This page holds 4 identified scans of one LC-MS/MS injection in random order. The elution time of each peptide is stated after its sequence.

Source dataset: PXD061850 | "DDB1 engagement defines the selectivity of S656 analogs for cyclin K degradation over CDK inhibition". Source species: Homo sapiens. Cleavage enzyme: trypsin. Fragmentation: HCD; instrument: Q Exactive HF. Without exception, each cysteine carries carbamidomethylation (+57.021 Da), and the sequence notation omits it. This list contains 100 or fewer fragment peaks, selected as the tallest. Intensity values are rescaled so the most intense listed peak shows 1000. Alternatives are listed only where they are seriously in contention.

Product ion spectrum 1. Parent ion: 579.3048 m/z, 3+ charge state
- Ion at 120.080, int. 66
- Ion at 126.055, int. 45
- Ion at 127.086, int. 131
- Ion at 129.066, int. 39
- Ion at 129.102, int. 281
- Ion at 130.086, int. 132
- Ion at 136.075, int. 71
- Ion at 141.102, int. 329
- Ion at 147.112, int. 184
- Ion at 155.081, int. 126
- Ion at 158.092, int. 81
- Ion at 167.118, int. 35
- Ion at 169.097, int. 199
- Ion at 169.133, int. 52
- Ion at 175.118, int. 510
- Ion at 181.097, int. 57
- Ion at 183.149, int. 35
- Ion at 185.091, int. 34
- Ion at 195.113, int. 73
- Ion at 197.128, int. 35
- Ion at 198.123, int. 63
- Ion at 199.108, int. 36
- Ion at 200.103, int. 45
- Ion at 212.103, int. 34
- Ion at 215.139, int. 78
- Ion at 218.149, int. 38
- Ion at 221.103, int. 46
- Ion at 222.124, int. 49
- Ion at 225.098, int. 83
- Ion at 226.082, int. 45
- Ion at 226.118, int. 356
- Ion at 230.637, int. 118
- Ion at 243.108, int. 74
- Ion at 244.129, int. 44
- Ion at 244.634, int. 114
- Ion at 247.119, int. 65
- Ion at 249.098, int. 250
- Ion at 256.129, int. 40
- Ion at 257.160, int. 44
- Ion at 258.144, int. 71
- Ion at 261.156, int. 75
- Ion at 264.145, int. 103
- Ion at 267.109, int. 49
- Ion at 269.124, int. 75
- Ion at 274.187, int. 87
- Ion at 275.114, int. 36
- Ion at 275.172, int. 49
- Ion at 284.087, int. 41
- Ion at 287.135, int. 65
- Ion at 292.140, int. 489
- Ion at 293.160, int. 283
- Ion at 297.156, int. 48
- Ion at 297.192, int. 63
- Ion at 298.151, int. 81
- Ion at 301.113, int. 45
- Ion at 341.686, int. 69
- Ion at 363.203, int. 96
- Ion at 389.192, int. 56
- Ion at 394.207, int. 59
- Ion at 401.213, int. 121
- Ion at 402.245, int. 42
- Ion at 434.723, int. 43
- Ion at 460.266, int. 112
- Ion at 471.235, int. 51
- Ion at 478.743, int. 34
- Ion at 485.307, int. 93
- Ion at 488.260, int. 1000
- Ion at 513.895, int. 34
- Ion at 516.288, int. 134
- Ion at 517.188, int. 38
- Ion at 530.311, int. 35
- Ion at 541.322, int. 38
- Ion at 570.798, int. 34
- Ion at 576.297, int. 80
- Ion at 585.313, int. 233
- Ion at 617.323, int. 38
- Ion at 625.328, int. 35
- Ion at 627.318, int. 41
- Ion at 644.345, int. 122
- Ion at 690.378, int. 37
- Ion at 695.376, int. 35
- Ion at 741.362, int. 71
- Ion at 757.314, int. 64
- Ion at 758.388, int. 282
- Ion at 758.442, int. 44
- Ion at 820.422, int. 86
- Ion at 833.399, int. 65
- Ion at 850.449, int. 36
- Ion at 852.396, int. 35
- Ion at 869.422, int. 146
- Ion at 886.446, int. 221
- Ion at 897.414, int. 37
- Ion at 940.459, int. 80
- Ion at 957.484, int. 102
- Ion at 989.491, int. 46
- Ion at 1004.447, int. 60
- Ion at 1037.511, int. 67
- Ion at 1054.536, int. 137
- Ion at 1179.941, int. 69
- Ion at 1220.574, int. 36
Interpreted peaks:
  127.09 a1
  141.10 int PA-CO
  155.08 b1
  158.09 y1-NH3
  167.12 int PP-CO
  169.10 int PA
  169.13 int PV-CO
  175.12 y1
  195.11 int PP
  197.13 int PV
  200.10 int AQ
  243.11 int QN
  244.63 b4(2+)
  257.16 y2-NH3
  264.15 a2
  274.19 y2
  275.11 b2-NH3
  292.14 b2
  293.16 b5(2+)
  297.16 int PAQ
  341.69 b6(2+)
  363.20 int PPPA
  389.19 b3
  394.21 int PPAQ
  402.25 y3
  460.27 a4
  471.24 b4-NH3
  488.26 b4
  516.29 y4
  576.30 y10(2+)
  585.31 b5
  627.32 y5-NH3
  644.35 y5
  741.36 y6-NH3
  758.39 y6
  850.45 b8
  869.42 y7-NH3
  886.45 y7
  940.46 y8-NH3
  957.48 y8
  1037.51 y9-NH3
  1054.54 y9
Peptide: [Delta:H(2)C(2)]-QHPVPPPAQNQNQVR
Confidence: 90%
Elution time: 25.9 minutes

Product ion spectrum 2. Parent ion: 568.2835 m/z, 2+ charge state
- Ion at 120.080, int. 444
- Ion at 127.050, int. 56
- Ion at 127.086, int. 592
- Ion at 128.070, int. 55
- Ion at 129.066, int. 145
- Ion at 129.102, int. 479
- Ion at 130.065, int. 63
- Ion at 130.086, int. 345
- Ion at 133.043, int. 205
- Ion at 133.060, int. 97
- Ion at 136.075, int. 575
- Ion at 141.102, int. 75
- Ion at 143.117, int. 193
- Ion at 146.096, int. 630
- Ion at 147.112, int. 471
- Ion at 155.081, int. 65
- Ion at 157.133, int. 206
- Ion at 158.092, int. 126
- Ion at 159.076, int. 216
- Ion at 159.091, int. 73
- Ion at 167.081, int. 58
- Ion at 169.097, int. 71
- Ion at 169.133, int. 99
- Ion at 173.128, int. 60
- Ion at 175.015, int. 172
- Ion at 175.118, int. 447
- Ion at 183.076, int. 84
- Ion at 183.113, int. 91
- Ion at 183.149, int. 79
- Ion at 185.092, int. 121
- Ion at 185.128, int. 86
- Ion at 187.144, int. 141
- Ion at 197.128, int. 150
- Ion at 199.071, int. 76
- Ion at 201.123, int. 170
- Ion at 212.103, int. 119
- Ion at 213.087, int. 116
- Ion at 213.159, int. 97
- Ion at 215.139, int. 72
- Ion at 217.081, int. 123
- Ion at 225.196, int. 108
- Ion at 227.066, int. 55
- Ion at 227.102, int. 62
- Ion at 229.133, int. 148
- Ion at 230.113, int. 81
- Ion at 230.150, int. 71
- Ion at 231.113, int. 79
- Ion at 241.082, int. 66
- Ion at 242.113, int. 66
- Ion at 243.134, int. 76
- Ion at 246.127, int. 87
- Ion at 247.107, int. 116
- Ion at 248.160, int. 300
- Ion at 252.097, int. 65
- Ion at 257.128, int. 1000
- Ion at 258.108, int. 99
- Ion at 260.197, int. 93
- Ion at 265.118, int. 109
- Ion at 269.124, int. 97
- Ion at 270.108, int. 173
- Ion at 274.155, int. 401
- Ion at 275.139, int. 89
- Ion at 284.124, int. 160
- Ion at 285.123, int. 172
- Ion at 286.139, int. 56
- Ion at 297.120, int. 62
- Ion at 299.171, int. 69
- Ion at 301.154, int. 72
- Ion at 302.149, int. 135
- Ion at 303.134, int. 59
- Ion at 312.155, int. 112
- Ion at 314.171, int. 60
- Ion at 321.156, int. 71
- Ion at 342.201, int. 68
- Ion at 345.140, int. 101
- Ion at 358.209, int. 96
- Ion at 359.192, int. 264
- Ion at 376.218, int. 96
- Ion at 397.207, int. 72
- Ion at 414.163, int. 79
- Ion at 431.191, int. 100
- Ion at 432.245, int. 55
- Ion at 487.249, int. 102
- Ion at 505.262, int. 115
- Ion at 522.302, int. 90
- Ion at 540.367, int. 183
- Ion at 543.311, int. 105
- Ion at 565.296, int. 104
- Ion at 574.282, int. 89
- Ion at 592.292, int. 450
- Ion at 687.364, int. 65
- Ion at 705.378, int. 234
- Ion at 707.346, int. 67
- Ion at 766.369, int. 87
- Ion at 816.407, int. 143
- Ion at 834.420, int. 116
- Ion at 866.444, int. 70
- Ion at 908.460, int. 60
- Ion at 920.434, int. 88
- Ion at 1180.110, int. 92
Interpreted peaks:
  120.08 imm. F
  127.09 a1
  129.10 y1-H2O
  130.09 y1-NH3
  147.11 y1
  155.08 b1
  230.15 y2-H2O
  248.16 y2
  274.16 a2
  285.12 b2-NH3
  302.15 b2
  345.14 int SEQ
  358.21 y3-H2O
  359.19 y3-NH3
  376.22 y3
  414.16 b3-NH3
  431.19 b3
  487.25 y4-H2O
  505.26 y4
  574.28 y5-H2O
  592.29 y5
  687.36 y6-H2O
  705.38 y6
  816.41 y7-H2O
  834.42 y7
Peptide: [Delta:H(2)C(2)]-QFELSEQTK
Confidence: 85%
Other possibilities: something unlisted, 15%
Elution time: 60.4 minutes

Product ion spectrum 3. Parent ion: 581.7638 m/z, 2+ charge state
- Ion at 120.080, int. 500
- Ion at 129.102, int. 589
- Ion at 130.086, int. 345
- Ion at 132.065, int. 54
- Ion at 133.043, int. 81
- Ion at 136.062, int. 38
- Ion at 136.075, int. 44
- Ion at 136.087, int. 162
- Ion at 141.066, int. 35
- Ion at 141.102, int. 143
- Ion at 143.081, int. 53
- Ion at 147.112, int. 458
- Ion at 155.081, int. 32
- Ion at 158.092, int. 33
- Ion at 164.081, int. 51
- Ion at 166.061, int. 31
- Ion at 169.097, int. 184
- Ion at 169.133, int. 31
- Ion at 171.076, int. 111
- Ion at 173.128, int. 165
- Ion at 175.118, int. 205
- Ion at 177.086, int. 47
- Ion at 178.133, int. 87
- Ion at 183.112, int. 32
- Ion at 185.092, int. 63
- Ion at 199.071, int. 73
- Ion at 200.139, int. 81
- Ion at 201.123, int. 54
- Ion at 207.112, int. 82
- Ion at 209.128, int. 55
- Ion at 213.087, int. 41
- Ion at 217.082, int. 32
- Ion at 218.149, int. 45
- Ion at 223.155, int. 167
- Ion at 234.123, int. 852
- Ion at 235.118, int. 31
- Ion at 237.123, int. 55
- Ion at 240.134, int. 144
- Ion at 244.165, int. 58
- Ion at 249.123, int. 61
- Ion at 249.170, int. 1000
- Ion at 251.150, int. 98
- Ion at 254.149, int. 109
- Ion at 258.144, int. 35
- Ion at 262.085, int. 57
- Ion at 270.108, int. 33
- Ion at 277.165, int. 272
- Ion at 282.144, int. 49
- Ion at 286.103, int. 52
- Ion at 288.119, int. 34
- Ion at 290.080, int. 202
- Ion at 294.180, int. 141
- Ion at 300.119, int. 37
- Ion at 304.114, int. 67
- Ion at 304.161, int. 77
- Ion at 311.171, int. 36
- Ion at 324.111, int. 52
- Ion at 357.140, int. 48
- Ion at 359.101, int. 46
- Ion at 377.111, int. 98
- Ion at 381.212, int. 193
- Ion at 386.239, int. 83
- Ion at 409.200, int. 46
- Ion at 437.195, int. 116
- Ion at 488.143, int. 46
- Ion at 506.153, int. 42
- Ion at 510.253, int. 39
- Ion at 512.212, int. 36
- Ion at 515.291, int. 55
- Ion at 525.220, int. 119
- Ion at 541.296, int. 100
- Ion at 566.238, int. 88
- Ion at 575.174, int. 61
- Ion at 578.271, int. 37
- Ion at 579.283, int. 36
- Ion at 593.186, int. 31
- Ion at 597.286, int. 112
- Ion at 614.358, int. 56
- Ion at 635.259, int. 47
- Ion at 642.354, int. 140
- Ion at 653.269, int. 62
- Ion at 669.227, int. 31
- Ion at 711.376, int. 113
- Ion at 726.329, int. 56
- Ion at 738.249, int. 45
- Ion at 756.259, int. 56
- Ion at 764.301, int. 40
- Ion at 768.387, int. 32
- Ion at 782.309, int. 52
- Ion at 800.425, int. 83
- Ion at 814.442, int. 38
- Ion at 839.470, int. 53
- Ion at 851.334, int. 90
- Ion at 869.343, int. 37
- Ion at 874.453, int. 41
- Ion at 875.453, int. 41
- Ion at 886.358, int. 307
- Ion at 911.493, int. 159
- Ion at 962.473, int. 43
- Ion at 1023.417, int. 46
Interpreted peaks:
  120.08 imm. F
  129.10 y1-H2O
  130.09 y1-NH3
  133.04 imm. C(cam)
  147.11 y1
  249.17 a2
  277.17 b2
  286.10 int SES-H2O
  294.18 y2
  304.11 int SES
  359.10 int CES-H2O
  377.11 int CES
  381.21 y3
  409.20 a3
  437.20 b3
  506.15 int CESE
  510.25 y4
  512.21 y8(2+)
  566.24 b4
  597.29 y5
  635.26 b5-H2O
  653.27 b5
  726.33 y6
  764.30 b6-H2O
  782.31 b6
  851.33 b7-H2O
  869.34 b7
  886.36 y7
  1023.42 y8
Peptide: [Delta:H(2)C(2)]-LHCESESFK
Confidence: 90%
Elution time: 35.8 minutes

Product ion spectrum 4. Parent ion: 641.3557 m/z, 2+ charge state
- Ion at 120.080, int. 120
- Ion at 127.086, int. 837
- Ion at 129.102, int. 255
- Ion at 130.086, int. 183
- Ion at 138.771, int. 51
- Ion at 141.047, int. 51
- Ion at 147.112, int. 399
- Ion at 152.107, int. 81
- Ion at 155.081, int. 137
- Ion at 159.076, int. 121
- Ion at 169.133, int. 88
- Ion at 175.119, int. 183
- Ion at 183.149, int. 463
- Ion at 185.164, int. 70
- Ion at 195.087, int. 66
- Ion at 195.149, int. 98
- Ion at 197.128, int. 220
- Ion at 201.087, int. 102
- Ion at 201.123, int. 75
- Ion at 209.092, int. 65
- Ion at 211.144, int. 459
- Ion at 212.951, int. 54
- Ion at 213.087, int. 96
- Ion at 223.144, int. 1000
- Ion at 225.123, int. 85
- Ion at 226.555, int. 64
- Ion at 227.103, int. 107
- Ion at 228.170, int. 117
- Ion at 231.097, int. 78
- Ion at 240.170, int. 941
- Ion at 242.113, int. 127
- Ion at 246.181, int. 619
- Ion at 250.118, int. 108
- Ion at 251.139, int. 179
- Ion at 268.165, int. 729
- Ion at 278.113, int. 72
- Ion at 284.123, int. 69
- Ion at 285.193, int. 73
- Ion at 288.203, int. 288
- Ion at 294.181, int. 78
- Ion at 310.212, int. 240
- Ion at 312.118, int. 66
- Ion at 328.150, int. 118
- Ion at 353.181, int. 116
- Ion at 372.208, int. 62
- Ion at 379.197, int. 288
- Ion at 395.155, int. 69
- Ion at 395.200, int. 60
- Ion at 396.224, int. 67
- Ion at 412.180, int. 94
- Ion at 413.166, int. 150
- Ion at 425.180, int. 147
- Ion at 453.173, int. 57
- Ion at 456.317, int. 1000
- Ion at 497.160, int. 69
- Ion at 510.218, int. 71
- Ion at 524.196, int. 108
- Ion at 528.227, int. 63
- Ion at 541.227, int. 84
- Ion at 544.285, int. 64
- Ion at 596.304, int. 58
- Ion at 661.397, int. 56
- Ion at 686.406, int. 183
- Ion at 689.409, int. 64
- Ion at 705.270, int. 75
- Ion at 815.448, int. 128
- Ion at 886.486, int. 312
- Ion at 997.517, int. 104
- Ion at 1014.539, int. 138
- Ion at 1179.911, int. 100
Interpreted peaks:
  127.09 a1
  129.10 y1-H2O
  130.09 y1-NH3
  147.11 y1
  155.08 b1
  183.15 int PI-CO
  201.09 int AE
  209.09 int EP-H2O
  211.14 int PI
  213.09 int ET-H2O
  227.10 int EP
  228.17 y2-H2O
  231.10 int ET
  240.17 a2
  246.18 y2
  251.14 b2-NH3
  268.17 b2
  310.21 int PIV
  328.15 int TEP
  379.20 b3-NH3
  396.22 b3
  456.32 y4
  596.30 b5
  686.41 y6
  815.45 y7
  886.49 y8
  997.52 y9-NH3
  1014.54 y9
Peptide: [Delta:H(2)C(2)]-QLQAETEPIVK
Confidence: 90%
Elution time: 59.9 minutes